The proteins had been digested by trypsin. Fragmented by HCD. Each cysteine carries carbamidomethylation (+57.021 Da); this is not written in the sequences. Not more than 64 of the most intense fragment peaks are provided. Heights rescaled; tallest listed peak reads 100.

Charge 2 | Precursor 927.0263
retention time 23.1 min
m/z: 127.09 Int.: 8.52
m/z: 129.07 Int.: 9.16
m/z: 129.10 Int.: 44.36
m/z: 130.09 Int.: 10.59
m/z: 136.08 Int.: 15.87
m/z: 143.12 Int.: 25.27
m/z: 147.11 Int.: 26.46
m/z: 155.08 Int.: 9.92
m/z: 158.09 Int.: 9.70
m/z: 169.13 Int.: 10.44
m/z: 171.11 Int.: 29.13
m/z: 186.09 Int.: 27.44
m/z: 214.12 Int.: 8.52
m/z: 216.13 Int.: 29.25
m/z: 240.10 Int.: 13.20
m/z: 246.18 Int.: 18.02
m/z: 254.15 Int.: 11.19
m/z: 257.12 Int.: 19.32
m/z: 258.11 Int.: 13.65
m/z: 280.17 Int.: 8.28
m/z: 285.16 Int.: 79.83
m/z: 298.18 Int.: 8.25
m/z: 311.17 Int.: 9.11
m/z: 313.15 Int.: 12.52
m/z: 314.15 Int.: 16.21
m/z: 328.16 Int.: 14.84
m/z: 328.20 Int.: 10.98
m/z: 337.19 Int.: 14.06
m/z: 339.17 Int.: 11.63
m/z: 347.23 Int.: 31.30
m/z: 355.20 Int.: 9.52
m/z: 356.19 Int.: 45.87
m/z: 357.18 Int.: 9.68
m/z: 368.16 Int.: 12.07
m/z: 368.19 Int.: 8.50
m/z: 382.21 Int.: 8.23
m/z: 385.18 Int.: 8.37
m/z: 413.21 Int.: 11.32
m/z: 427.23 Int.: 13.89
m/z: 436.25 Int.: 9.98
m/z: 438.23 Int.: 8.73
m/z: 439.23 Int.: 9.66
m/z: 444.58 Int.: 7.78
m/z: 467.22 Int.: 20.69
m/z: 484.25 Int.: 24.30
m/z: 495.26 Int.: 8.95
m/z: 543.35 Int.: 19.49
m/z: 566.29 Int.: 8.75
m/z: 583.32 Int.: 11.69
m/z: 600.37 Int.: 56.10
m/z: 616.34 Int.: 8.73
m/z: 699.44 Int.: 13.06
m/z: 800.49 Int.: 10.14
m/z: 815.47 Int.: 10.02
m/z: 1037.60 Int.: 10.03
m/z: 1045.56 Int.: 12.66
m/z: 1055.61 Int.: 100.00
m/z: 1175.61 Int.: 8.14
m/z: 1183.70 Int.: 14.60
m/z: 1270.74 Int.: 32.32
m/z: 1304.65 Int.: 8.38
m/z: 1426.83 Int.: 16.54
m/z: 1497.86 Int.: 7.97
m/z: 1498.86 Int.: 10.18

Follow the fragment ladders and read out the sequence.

For precursor m/z 927.0263 and charge 2+: neutral mass 1852.038 Da.

Start at 19.018 (water plus a proton) and follow the y series from the C-terminus:
y1 147.11: +128.09 = K
y2 246.18: +99.07 = V
y3 347.23: +101.05 = T
y5 543.35: +196.12 = a gap (could be P + V, in either order)
y6 600.37: +57.02 = G
y7 699.44: +99.07 = V
y8 800.49: +101.05 = T
y? 1055.61: +255.12 = a gap that this step does not resolve
y? 1183.70: +128.09 = K
y? 1270.74: +87.04 = S
y? 1426.83: +156.09 = a gap (could be R, or G + V, in either order)
y? 1497.86: +71.03 = A
How far from the last y ion to MH+? 355.19 = a gap that this step does not resolve

The b ions, taken from the N-terminus, build up from a proton (1.007):
b2 171.11: +170.10 = a gap (could be A + V, or G + L/I, in either order)
b3 285.16: +114.05 = N
b4 356.19: +71.03 = A
b5 427.23: +71.04 = A
b6 484.25: +57.02 = G
b7 583.32: +99.07 = V

The steps fix (170.10 Da)NAAGVSK(255.12 Da)TVG(196.12 Da)TVK, where a mass stands for residues that they leave open.

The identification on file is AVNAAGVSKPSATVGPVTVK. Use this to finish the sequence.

170.10 Da is AV, whose residues add up to 170.106.
255.12 Da is PSA, whose residues add up to 255.122.
196.12 Da is PV, whose residues add up to 196.121.
The peptide's calculated mass is 1852.042 Da.

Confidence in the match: almost certain
Peak labels: 147.11 y1 | 246.18 y2 | 347.23 y3 | 543.35 y5 | 600.37 y6 | 699.44 y7 | 800.49 y8 | 1055.61 y11 | 1183.70 y12 | 1270.74 y13 | 1426.83 y15 | 1497.86 y16 | 171.11 b2 | 285.16 b3 | 356.19 b4 | 427.23 b5 | 484.25 b6 | 583.32 b7 | 129.10 y1-H2O | 130.09 y1-NH3 | 1037.60 y11-H2O | 339.17 b4-NH3 | 467.22 b6-NH3 | 566.29 b7-NH3 | 143.12 a2 | 328.20 a4 | 127.09 GP-CO internal | 129.07 AG internal | 155.08 GP internal | 158.09 NA-CO internal | 186.09 NA internal | 214.12 VN internal | 216.13 SK internal | 254.15 VGP internal | 257.12 NAA internal | 280.17 PVT-H2O internal | 298.18 PVT internal | 314.15 NAAG internal | 355.20 TVGP internal | 357.18 PSAT internal | 1498.86 y16 M+1